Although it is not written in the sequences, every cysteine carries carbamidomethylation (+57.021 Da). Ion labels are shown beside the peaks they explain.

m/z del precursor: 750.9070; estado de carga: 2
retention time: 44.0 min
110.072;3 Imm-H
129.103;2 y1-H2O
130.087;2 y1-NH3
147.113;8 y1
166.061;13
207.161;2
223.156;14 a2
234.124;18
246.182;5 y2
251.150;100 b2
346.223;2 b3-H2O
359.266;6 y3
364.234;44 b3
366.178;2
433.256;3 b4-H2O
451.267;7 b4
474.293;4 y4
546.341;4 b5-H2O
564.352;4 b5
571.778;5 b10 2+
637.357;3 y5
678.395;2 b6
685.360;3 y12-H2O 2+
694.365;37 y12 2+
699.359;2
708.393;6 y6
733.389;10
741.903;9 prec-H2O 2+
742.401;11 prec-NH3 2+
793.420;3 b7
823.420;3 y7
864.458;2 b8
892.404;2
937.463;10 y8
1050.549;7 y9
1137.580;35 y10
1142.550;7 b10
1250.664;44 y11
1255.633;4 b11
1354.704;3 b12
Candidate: LHLSLNDAYDLVK
Probability: 99%
Alternative assignments: none close
Modifications: none
Formula: C68H109N17O21
Calculated monoisotopic mass: 1499.7984 Da
Precursor mass error: +0.7 ppm
Share of listed intensity explained: 89%
Neutral mass: 1499.799 Da
Stretches of unproven order: none

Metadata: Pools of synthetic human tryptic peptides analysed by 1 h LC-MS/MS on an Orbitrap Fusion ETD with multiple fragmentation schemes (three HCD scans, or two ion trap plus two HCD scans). The sample: run type: standard. Spectra were acquired by HCD fragmentation. No biological sample was used; the peptides were synthesised.